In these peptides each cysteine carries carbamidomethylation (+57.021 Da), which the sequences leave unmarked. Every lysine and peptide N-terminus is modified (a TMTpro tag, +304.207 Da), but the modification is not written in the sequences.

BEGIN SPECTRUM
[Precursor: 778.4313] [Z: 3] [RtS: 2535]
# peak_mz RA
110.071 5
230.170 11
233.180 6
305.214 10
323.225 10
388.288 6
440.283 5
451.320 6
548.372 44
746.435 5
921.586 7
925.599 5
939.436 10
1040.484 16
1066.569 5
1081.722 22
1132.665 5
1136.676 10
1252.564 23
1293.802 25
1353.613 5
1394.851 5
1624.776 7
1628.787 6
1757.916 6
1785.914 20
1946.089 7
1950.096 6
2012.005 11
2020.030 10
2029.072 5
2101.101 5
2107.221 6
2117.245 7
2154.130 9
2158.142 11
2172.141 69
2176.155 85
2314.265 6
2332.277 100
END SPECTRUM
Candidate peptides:
#1 Q[-17.0265]DTGSYTPDTKPK 70%
Measured neutral mass: 2332.272 Da
Peak identities:
y2: 548.372
y6: 1293.802
b9: 1252.564
y4: 1081.722
b11: 1785.914
b7: 1040.484
b6: 939.436
tag ion: 305.214
a11: 1757.916
y1: 451.320
y7: 1394.851
b10: 1353.613
int(PDTK): 746.435

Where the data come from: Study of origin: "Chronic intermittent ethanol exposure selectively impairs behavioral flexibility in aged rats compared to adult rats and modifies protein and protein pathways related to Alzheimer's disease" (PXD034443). Source species: Rattus norvegicus. Experimental condition: material: hippocampus; time: aged (70 weeks old at start); tmt mix: ethanol gavage and water gavage rats; fraction: 17. Protease for the digest: trypsin. Run on Q Exactive HF.